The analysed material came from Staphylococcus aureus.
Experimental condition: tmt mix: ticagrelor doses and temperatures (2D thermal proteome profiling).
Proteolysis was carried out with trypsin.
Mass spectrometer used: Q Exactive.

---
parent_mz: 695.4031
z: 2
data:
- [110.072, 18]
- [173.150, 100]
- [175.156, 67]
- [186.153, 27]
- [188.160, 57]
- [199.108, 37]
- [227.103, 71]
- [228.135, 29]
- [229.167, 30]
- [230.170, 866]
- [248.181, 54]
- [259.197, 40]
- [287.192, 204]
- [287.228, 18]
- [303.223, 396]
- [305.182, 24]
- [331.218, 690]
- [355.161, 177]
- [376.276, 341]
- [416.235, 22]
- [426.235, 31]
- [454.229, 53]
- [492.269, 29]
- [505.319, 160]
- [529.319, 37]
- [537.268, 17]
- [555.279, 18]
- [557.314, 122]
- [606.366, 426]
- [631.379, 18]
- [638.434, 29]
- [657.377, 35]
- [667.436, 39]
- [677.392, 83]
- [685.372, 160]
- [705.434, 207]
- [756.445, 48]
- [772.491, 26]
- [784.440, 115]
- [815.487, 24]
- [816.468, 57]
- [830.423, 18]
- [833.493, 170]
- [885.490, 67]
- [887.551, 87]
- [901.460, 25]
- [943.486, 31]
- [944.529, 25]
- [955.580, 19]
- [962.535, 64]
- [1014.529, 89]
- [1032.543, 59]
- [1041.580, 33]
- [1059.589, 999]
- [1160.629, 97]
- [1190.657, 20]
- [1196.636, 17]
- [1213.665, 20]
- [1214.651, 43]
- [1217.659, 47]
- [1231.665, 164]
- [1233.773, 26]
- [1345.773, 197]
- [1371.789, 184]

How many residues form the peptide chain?
The peptide is 8 residues long.

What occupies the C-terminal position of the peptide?
Lysine, i.e. K.

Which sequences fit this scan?
(tmt)-TPEQVTEK(tmt)
Confidence: secure
Lower-ranked matches: none found

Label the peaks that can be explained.
PE-28 internal = 199.108, PE internal = 227.103, QV internal = 228.135, tag ion = 230.170, a1 = 303.223, b1 = 331.218, PEQ internal = 355.161, y1 = 376.276, PEQV internal = 454.229, y2 = 505.319, a3 = 529.319, PEQVT internal = 555.279, b3 = 557.314, y3 = 606.366, a4 = 657.377, b4 = 685.372, y4 = 705.434, a5 = 756.445, b5 = 784.440, y5-18 = 815.487, y5-17 = 816.468, y5 = 833.493, b6 = 885.490, y6-18 = 944.529, y6 = 962.535, b7 = 1014.529, y7-18 = 1041.580, y7 = 1059.589

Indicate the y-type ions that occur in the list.
y1, y2, y3, y4, y5, y6 and y7.

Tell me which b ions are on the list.
b1, b3, b4, b5, b6 and b7.